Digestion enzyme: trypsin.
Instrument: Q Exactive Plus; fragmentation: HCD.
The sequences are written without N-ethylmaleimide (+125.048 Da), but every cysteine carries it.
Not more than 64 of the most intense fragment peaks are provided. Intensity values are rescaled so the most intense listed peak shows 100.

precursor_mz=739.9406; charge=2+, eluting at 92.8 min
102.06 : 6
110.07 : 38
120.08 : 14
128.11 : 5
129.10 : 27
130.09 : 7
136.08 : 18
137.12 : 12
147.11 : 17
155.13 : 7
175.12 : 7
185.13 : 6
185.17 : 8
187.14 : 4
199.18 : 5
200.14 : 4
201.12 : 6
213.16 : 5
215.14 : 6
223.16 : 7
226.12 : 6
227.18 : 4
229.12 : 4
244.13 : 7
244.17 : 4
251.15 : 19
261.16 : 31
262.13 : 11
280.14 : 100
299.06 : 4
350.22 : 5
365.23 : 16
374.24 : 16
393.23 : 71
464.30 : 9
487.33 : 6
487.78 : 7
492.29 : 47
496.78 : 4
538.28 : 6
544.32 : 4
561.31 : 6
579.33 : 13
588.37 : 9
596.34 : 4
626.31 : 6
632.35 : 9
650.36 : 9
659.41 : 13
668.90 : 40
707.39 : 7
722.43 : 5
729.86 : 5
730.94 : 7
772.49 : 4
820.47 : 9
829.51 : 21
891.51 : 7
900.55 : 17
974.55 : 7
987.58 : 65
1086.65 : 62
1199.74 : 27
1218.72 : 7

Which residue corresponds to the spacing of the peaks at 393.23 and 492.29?
The difference is 99.06, which corresponds to valine (V), residue mass 99.07.

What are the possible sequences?
- AAHLVSAGIATLINK [0.99]

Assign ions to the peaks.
{"110.07": "immonium H", "129.10": "y1-H2O", "130.09": "y1-NH3", "147.11": "y1", "185.13": "int(IA)", "185.17": "int(LV-CO)", "187.14": "int(TL-CO)", "199.18": "int(LI-CO)", "213.16": "int(LV)", "215.14": "int(TL)", "223.16": "int(HL-CO)", "227.18": "int(LI)", "244.13": "y2-NH3", "251.15": "int(HL)", "261.16": "y2", "262.13": "b3-H2O", "280.14": "b3", "350.22": "int(HLV)", "365.23": "a4", "374.24": "y3", "393.23": "b4", "464.30": "a5", "487.33": "y4", "487.78": "b11-H2O++", "492.29": "b5", "496.78": "b11++", "544.32": "b12-H2O++", "561.31": "b6-H2O", "579.33": "b6", "588.37": "y5", "632.35": "b7-H2O", "650.36": "b7", "659.41": "y6", "668.90": "y13++", "707.39": "b8", "730.94": "prec-H2O++", "772.49": "y7", "820.47": "b9", "829.51": "y8", "891.51": "b10", "900.55": "y9", "974.55": "b11-H2O", "987.58": "y10", "1086.65": "y11", "1199.74": "y12", "1218.72": "b13"}

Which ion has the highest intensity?
The peak at m/z 280.14 is the ion b3, which here means the first 3 residues (AAH), charge 1+.

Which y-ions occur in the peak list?
y1, y2, y3, y4, y5, y6, y7, y8, y9, y10, y11, y12 and y13.

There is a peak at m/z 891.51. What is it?
m/z 891.51 is assigned as b10, that is, the first 10 residues (AAHLVSAGIA), charge 1+.

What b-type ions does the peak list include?
b3, b4, b5, b6, b7, b8, b9, b10, b11 and b13.